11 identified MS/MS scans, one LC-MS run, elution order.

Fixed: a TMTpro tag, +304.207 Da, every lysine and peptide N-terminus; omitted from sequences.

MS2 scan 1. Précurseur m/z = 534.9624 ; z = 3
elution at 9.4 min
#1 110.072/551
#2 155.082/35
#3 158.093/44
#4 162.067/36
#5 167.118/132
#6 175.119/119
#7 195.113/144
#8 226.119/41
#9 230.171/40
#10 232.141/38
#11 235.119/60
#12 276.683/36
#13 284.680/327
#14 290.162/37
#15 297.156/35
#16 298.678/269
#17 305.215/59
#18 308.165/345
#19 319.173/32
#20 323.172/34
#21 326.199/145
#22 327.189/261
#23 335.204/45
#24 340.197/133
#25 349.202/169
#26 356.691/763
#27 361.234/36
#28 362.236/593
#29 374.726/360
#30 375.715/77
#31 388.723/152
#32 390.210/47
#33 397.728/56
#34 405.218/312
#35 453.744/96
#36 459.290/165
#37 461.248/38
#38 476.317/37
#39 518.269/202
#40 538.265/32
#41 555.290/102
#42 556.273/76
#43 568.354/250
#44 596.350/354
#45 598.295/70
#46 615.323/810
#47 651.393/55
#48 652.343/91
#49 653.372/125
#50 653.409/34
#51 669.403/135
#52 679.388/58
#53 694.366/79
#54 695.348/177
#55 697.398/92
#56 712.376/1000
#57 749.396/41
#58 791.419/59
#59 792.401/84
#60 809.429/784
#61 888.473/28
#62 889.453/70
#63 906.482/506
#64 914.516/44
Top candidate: GPHTPPPPGAAGSR
Posterior probability: 99%
Backbone bonds with an ion: 12 of 13
Interpreted peaks: 110.072 = imm. H | 155.082 = PG internal | 158.093 = y1-NH3 | 167.118 = PP-CO internal | 175.119 = y1 | 195.113 = PP internal | 226.119 = PGA internal | 235.119 = PH internal | 297.156 = PGAA internal | 298.678 = b3^2 | 305.215 = intact tag | 308.165 = y7^2 | 319.173 = y3 | 323.172 = PPGA internal | 340.197 = b4-H2O^2 | 349.202 = b4^2 | 356.691 = y8^2 | 362.236 = b1 | 388.723 = b5-H2O^2 | 390.210 = y4 | 397.728 = b5^2 | 405.218 = y9^2 | 453.744 = y10^2 | 459.290 = b2 | 461.248 = y5 | 518.269 = y6 | 568.354 = a3 | 596.350 = b3 | 598.295 = y7-NH3 | 615.323 = y7 | 669.403 = a4 | 679.388 = b4-H2O | 694.366 = y8-H2O | 695.348 = y8-NH3 | 697.398 = b4 | 712.376 = y8 | 791.419 = y9-H2O | 792.401 = y9-NH3 | 809.429 = y9 | 888.473 = y10-H2O | 889.453 = y10-NH3 | 906.482 = y10

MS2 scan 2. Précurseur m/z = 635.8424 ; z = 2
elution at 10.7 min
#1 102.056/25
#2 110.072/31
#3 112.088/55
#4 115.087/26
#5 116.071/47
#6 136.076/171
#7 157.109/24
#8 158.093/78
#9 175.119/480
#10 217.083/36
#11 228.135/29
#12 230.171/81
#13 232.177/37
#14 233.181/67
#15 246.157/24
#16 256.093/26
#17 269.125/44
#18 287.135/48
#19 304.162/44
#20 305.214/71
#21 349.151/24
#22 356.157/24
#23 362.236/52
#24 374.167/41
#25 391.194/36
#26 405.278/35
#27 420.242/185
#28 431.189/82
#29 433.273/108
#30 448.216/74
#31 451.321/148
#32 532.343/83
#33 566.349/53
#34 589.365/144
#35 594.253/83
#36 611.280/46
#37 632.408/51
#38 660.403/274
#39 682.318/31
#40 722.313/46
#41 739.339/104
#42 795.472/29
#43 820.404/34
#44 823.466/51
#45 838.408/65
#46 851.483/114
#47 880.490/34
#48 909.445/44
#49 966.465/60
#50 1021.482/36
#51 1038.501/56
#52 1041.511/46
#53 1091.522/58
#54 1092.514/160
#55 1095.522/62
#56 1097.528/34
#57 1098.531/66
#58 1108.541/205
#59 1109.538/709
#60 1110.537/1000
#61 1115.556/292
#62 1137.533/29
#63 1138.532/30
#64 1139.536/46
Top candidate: GAVGAYGSER
Posterior probability: 99%
Backbone bonds with an ion: 9 of 9
Interpreted peaks: 102.056 = imm. E | 112.088 = imm. R-NH3 | 136.076 = imm. Y | 157.109 = y1-H2O | 158.093 = y1-NH3 | 175.119 = y1 | 228.135 = AVG internal | 287.135 = y2-NH3 | 304.162 = y2 | 305.214 = intact tag | 349.151 = GAYG internal | 362.236 = b1 | 374.167 = y3-NH3 | 391.194 = y3 | 405.278 = a2 | 431.189 = y4-NH3 | 433.273 = b2 | 448.216 = y4 | 532.343 = b3 | 589.365 = b4 | 594.253 = y5-NH3 | 611.280 = y5 | 632.408 = a5 | 660.403 = b5 | 682.318 = y6 | 722.313 = y7-NH3 | 739.339 = y7 | 795.472 = a6 | 820.404 = y8-H2O | 823.466 = b6 | 838.408 = y8 | 880.490 = b7 | 909.445 = y9

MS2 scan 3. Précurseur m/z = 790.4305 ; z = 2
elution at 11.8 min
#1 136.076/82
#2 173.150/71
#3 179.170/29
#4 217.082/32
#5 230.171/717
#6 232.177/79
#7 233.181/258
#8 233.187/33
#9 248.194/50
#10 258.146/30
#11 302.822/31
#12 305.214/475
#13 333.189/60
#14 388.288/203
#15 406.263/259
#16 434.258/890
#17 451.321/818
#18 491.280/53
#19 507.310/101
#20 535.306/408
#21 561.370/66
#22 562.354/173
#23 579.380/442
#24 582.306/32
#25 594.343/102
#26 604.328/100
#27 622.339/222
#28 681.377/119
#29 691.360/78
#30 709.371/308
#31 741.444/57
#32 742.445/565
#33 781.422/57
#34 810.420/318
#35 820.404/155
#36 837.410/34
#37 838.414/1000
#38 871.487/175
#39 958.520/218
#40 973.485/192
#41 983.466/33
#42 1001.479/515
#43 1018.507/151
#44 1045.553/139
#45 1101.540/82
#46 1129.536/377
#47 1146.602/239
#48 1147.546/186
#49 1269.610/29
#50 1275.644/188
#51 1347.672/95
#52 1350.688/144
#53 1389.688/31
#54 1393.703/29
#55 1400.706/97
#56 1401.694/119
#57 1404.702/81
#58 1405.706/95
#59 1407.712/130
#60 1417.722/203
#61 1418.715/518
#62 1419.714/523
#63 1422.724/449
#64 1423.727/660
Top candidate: ETSSEYQK
Posterior probability: 99%
Backbone bonds with an ion: 7 of 7
Interpreted peaks: 136.076 = imm. Y | 217.082 = SE internal | 305.214 = intact tag | 406.263 = a1 | 434.258 = b1 | 451.321 = y1 | 507.310 = a2 | 535.306 = b2 | 561.370 = y2-H2O | 562.354 = y2-NH3 | 579.380 = y2 | 594.343 = a3 | 604.328 = b3-H2O | 622.339 = b3 | 681.377 = a4 | 691.360 = b4-H2O | 709.371 = b4 | 742.445 = y3 | 781.422 = p-H2O^2 | 810.420 = a5 | 820.404 = b5-H2O | 838.414 = b5 | 871.487 = y4 | 958.520 = y5 | 973.485 = a6 | 983.466 = b6-H2O | 1001.479 = b6 | 1045.553 = y6 | 1101.540 = a7 | 1129.536 = b7 | 1146.602 = y7

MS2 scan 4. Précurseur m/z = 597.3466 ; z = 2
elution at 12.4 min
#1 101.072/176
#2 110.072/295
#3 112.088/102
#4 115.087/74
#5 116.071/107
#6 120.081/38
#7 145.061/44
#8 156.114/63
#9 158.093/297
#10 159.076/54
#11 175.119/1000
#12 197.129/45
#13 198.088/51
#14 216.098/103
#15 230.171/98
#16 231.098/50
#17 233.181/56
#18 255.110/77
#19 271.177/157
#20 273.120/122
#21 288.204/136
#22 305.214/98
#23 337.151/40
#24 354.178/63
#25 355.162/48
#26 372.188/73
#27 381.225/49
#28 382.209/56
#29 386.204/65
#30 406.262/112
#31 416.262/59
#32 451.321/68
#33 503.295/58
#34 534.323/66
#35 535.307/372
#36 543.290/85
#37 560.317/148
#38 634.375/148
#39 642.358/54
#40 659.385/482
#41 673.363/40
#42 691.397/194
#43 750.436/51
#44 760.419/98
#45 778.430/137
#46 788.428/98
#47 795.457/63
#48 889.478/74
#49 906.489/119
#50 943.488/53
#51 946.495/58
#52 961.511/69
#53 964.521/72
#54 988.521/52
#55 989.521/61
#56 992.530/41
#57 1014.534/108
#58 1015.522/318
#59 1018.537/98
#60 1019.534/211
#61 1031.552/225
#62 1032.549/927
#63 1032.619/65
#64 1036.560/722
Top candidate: TEVGSQLR
Posterior probability: 99%
Backbone bonds with an ion: 7 of 7
Interpreted peaks: 101.072 = imm. Q | 112.088 = imm. R-NH3 | 145.061 = GS internal | 158.093 = y1-NH3 | 175.119 = y1 | 198.088 = SQ-H2O internal | 216.098 = SQ internal | 255.110 = GSQ-H2O internal | 271.177 = y2-NH3 | 273.120 = GSQ internal | 288.204 = y2 | 305.214 = intact tag | 372.188 = VGSQ internal | 386.204 = y7-NH3^2 | 406.262 = b1 | 416.262 = y3 | 503.295 = y4 | 535.307 = b2 | 543.290 = y5-NH3 | 560.317 = y5 | 634.375 = b3 | 642.358 = y6-NH3 | 659.385 = y6 | 691.397 = b4 | 750.436 = a5 | 760.419 = b5-H2O | 778.430 = b5 | 788.428 = y7 | 906.489 = b6

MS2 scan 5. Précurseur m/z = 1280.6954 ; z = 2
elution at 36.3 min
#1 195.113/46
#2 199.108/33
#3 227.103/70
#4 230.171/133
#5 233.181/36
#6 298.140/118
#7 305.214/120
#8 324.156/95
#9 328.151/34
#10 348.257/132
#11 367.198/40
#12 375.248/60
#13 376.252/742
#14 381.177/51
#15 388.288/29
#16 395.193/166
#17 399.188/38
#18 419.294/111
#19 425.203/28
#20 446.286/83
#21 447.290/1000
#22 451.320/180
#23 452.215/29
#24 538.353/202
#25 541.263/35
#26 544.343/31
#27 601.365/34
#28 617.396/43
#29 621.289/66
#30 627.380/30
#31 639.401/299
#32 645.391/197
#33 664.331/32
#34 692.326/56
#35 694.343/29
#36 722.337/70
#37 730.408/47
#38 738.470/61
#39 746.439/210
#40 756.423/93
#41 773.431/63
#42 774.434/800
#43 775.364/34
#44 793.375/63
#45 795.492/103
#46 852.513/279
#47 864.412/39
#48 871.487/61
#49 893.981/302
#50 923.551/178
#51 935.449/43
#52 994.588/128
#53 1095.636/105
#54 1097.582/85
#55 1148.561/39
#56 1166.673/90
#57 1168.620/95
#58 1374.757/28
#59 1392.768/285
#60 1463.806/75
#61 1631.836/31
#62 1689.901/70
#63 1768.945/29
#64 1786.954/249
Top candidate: AAPTEPPEAPEATAAGGVTSK
Posterior probability: 99%
Backbone bonds with an ion: 18 of 20
Interpreted peaks: 195.113 = PP internal | 199.108 = PT internal | 227.103 = EP internal | 298.140 = PEA internal | 305.214 = intact tag | 324.156 = EPP internal | 328.151 = PTE internal | 348.257 = a1 | 376.252 = b1 | 395.193 = PPEA internal | 399.188 = APTE internal | 419.294 = a2 | 425.203 = PTEP internal | 447.290 = b2 | 451.320 = y1 | 538.353 = y2 | 541.263 = PEATAA internal | 544.343 = b3 | 617.396 = a4 | 621.289 = PPEAPE internal | 627.380 = b4-H2O | 639.401 = y3 | 645.391 = b4 | 738.470 = y4 | 746.439 = a5 | 756.423 = b5-H2O | 774.434 = b5 | 795.492 = y5 | 852.513 = y6 | 871.487 = b6 | 893.981 = y16^2 | 923.551 = y7 | 994.588 = y8 | 1095.636 = y9 | 1097.582 = b8 | 1166.673 = y10 | 1168.620 = b9 | 1374.757 = y12-H2O | 1392.768 = y12 | 1463.806 = y13 | 1689.901 = y15 | 1768.945 = y16-H2O | 1786.954 = y16

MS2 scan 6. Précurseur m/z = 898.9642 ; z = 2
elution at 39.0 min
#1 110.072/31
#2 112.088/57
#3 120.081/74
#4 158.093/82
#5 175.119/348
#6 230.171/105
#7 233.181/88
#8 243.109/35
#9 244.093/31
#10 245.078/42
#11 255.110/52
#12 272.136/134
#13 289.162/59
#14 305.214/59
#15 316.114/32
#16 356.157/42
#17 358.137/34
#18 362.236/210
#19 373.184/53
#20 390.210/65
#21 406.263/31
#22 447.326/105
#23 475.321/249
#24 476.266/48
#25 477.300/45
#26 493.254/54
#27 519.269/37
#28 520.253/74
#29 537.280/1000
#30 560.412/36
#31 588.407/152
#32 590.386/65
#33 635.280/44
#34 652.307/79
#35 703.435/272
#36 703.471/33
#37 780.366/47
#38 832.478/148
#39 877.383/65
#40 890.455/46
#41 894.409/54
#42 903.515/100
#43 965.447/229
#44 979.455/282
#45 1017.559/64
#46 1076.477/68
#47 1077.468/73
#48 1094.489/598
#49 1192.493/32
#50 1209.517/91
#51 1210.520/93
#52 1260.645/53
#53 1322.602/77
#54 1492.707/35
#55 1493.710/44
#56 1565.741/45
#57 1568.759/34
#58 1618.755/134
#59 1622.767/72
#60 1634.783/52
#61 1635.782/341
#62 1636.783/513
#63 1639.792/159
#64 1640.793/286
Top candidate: GLIDEANQDFTNR
Posterior probability: 99%
Backbone bonds with an ion: 12 of 12
Interpreted peaks: 112.088 = imm. R-NH3 | 120.081 = imm. F | 158.093 = y1-NH3 | 175.119 = y1 | 243.109 = NQ internal | 244.093 = QD internal | 245.078 = DE internal | 272.136 = y2-NH3 | 289.162 = y2 | 305.214 = intact tag | 316.114 = DEA internal | 358.137 = NQD internal | 362.236 = b1 | 373.184 = y3-NH3 | 390.210 = y3 | 447.326 = a2 | 475.321 = b2 | 519.269 = y4-H2O | 520.253 = y4-NH3 | 537.280 = y4 | 560.412 = a3 | 588.407 = b3 | 635.280 = y5-NH3 | 652.307 = y5 | 703.435 = b4 | 780.366 = y6 | 832.478 = b5 | 877.383 = y7-NH3 | 890.455 = p-NH3^2 | 894.409 = y7 | 903.515 = b6 | 965.447 = y8 | 1017.559 = b7 | 1076.477 = y9-H2O | 1077.468 = y9-NH3 | 1094.489 = y9 | 1192.493 = y10-NH3 | 1209.517 = y10 | 1210.520 = y10 13C | 1260.645 = b9 | 1322.602 = y11

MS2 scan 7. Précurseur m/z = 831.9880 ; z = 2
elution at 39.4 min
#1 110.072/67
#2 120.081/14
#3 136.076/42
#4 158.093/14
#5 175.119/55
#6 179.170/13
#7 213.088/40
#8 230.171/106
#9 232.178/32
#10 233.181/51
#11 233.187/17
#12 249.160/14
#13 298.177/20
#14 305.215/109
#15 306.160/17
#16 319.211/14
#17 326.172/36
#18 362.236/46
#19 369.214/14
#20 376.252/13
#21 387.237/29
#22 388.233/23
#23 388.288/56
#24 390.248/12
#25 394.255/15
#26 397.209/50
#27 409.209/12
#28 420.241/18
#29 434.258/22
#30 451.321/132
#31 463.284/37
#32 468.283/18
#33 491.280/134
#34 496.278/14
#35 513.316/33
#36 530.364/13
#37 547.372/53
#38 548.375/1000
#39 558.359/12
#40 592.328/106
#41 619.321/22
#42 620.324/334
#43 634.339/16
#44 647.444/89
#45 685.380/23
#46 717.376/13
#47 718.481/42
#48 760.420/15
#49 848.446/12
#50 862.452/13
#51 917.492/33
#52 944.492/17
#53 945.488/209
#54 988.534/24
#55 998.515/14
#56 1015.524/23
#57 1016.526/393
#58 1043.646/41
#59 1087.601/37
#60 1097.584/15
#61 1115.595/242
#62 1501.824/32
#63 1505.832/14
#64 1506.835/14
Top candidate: GEEPDIAVPK
Posterior probability: 99%
Backbone bonds with an ion: 8 of 9
Interpreted peaks: 213.088 = PD internal | 305.215 = intact tag | 326.172 = PDI internal | 362.236 = b1 | 397.209 = PDIA internal | 451.321 = y1 | 463.284 = a2 | 491.280 = b2 | 496.278 = PDIAV internal | 513.316 = y7-H2O^2 | 530.364 = y2-H2O | 548.375 = y2 | 592.328 = a3 | 620.324 = b3 | 647.444 = y3 | 717.376 = b4 | 718.481 = y4 | 917.492 = a6 | 945.488 = b6 | 988.534 = a7 | 998.515 = b7-H2O | 1016.526 = b7 | 1043.646 = y7 | 1087.601 = a8 | 1097.584 = b8-H2O | 1115.595 = b8

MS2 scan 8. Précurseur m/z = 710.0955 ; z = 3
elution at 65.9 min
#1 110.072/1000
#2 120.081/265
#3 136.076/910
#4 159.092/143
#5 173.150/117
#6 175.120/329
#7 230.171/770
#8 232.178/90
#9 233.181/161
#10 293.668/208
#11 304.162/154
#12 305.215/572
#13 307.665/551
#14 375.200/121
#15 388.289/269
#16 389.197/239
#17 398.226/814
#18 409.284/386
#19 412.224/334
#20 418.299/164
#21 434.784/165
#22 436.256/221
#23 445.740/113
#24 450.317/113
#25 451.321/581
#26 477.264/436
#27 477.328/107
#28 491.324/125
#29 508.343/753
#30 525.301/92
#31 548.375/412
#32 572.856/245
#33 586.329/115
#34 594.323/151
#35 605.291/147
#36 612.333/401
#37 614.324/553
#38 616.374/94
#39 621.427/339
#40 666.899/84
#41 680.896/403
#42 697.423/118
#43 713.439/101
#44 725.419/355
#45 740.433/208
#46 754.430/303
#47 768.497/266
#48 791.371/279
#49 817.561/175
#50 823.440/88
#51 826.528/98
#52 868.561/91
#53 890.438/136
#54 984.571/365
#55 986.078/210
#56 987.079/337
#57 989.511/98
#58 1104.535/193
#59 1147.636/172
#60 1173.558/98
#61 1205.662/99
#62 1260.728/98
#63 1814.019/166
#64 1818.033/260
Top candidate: MKLYSEFLGK
Posterior probability: 99%
Backbone bonds with an ion: 9 of 9
Interpreted peaks: 120.081 = imm. F | 136.076 = imm. Y | 305.215 = intact tag | 434.784 = b2^2 | 436.256 = b1 | 451.321 = y1 | 491.324 = b3^2 | 508.343 = y2 | 572.856 = b4^2 | 616.374 = b5^2 | 621.427 = y3 | 680.896 = b6^2 | 754.430 = b7^2 | 768.497 = y4 | 868.561 = b2 | 984.571 = y6 | 1147.636 = y7 | 1260.728 = y8

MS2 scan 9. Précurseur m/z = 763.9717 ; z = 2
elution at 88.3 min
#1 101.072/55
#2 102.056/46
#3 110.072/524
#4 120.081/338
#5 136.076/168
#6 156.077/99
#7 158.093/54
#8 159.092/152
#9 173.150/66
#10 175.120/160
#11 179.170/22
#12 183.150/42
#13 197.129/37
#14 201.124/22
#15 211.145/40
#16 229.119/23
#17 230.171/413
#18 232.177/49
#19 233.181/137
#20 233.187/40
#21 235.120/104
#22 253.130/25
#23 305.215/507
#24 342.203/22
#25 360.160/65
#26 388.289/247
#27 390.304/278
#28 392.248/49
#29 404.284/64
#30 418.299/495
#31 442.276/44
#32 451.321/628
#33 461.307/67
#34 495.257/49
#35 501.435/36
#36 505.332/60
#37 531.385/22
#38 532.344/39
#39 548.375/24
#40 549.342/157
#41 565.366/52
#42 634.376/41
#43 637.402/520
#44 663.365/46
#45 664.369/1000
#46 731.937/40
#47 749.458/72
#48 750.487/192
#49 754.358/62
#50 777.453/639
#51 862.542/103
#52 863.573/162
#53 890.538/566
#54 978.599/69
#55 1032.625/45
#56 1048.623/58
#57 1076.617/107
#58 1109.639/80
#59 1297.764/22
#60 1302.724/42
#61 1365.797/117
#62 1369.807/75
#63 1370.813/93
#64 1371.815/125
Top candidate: LMDLLWK
Posterior probability: 99%
Backbone bonds with an ion: 6 of 6
Interpreted peaks: 159.092 = imm. W | 201.124 = DL-CO internal | 229.119 = DL internal | 305.215 = intact tag | 342.203 = DLL internal | 360.160 = MDL internal | 390.304 = a1 | 418.299 = b1 | 451.321 = y1 | 549.342 = b2 | 637.402 = y2 | 664.369 = b3 | 749.458 = a4 | 750.487 = y3 | 777.453 = b4 | 862.542 = a5 | 863.573 = y4 | 890.538 = b5 | 978.599 = y5 | 1048.623 = a6 | 1076.617 = b6 | 1109.639 = y6

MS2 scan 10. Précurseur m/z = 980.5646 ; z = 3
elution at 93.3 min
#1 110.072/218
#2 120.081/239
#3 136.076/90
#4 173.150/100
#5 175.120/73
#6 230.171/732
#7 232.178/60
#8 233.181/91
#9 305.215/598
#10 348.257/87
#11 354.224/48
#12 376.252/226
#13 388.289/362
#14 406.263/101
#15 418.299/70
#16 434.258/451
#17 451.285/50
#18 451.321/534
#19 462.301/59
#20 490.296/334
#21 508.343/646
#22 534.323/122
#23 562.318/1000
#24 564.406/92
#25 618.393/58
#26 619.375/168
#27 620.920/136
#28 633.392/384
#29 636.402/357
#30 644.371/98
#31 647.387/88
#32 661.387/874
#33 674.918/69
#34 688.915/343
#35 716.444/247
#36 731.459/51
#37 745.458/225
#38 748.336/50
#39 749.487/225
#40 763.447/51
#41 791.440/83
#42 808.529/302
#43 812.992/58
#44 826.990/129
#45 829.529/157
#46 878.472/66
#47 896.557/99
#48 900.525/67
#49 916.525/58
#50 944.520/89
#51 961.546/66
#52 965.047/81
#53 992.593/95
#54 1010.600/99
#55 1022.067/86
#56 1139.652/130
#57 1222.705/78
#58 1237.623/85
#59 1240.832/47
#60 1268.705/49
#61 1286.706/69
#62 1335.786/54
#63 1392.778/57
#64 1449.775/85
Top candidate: ANPGFSMLDFLSDKPFIK
Posterior probability: 98%
Backbone bonds with an ion: 10 of 17
Interpreted peaks: 120.081 = imm. F | 305.215 = intact tag | 348.257 = a1 | 376.252 = b1 | 451.321 = y1 | 462.301 = a2 | 490.296 = b2 | 564.406 = y2 | 620.920 = y5^2 | 644.371 = b4 | 763.447 = a5 | 791.440 = b5 | 808.529 = y4 | 878.472 = b6 | 1139.652 = y14-H2O^2 | 1237.623 = b9 | 1240.832 = y5
Further peaks fit a co-eluting peptide: EQVPWKIYFENFLQGK (3+, m/z 980.23): 508.343 = y2 | 562.318 = b2 | 636.402 = y3 | 661.387 = b3 | 749.487 = y4 | 896.557 = y5 | 944.520 = b5 | 1010.600 = y6 | 1286.706 = y8 | 1449.775 = y9

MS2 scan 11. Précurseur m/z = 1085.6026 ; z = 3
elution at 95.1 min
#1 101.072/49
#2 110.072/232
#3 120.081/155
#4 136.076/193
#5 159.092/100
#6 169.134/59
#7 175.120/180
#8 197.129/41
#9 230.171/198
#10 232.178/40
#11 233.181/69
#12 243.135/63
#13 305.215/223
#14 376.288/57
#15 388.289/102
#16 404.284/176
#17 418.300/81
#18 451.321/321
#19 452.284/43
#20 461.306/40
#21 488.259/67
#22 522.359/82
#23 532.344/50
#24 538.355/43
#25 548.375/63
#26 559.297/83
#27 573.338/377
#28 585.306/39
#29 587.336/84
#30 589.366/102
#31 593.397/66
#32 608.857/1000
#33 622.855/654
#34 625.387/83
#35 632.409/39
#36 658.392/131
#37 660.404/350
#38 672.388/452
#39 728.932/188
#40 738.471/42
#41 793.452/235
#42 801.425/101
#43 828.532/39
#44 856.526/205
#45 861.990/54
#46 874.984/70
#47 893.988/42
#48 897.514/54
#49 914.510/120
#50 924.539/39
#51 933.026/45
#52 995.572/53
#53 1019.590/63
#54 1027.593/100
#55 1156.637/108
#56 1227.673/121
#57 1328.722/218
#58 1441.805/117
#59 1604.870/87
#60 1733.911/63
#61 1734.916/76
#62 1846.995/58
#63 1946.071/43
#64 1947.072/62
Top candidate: VFQDKDAM[+15.9949]LNAAFALAADISSK
Posterior probability: 90%
Backbone bonds with an ion: 8 of 21
Interpreted peaks: 101.072 = imm. Q | 120.081 = imm. F | 305.215 = intact tag | 376.288 = a1 | 404.284 = b1 | 451.321 = y1 | 538.355 = y2 | 625.387 = y3 | 738.471 = y4 | 893.988 = b10^2 | 924.539 = y6 | 995.572 = y7
Further peaks fit a co-eluting peptide: VGAGAPVYM[+15.9949]AAVLEYLTAEILELAGNAAR (3+, m/z 1085.25): 175.120 = y1 | 461.306 = b2 | 488.259 = y5 | 532.344 = b3 | 559.297 = y6 | 589.366 = b4 | 660.404 = b5 | 801.425 = y8 | 856.526 = b7 | 914.510 = y9 | 1019.590 = b8 | 1027.593 = y10 | 1156.637 = y11 | 1227.673 = y12 | 1328.722 = y13 | 1441.805 = y14 | 1604.870 = y15 | 1733.911 = y16 | 1846.995 = y17 | 1946.071 = y18

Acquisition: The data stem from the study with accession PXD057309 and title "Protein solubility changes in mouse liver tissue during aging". The biological material was derived from Mus musculus. The study examines how protein solubility changes in mouse liver with age, profiling soluble and insoluble (insolubilome) protein fractions. Liver tissue fractions from mice of different ages were TMT 18-plex labelled, pooled and fractionated, so each run holds all conditions. Experimental condition: run type: fraction series; material: liver; fraction: 22. Digestion of the proteins employed trypsin. Note that the data were acquired on Orbitrap Exploris 480 with HCD fragmentation.